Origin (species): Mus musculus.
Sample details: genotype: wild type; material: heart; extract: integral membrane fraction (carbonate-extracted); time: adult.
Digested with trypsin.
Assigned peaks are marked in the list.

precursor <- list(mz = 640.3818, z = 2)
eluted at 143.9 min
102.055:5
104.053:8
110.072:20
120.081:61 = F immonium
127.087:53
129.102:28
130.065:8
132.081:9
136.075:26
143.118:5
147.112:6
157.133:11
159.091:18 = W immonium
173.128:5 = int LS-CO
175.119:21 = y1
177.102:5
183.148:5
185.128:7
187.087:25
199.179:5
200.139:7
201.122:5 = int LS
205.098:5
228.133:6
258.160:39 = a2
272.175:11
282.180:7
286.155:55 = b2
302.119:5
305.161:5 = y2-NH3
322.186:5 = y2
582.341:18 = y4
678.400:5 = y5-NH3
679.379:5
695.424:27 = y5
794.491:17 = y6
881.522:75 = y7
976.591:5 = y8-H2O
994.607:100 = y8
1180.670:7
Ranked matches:
#1 VWLSVLFIFR: very likely
#2 VWLSVIFIFR: long shot
I/L variants: identical fragment masses.
Mods: none
Elemental formula: C66H98N14O12
Monoisotopic mass: 1278.7489 Da
Precursor mass error: +0.1 ppm
Matched intensity: 62%